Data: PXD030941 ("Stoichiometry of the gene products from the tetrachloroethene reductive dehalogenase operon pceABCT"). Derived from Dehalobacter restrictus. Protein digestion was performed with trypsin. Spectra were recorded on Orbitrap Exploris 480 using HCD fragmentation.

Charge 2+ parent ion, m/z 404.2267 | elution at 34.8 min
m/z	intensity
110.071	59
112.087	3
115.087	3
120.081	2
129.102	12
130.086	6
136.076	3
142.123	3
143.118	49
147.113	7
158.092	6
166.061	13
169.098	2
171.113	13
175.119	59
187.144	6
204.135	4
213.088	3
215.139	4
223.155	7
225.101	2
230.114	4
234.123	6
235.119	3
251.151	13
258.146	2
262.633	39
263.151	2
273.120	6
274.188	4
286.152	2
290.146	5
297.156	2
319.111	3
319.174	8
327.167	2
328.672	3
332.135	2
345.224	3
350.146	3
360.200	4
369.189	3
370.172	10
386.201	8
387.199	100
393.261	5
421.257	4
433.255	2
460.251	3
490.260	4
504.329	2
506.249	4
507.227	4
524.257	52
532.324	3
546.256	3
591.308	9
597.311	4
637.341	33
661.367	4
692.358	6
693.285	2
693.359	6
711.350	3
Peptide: GIIHPDR
Probability: 0.99
Runners-up: none
Modified residues: none
Precursor mass error: -1.3 ppm
Intensity explained: 75%
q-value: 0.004
Protein match: Selenide, water dikinase (selD, A0A857DLB0)
Location: 155-161
Cleavage: one end was not made by the enzyme
Stretches of unproven order: G1-I2
Interpreted peaks:
175.119 → y1
290.146 → y2
387.199 → y3
524.257 → y4
262.633 → y4^2
637.341 → y5
319.174 → y5^2
171.113 → b2
421.257 → b4
158.092 → y1-17
273.120 → y2-17
369.189 → y3-18
370.172 → y3-17
506.249 → y4-18
507.227 → y4-17
143.118 → a2
393.261 → a4
213.088 → int(PD)
223.155 → int(IH-28)
235.119 → int(HP)
251.151 → int(IH)
350.146 → int(HPD)
110.071 → H immonium
112.087 → R-17 immonium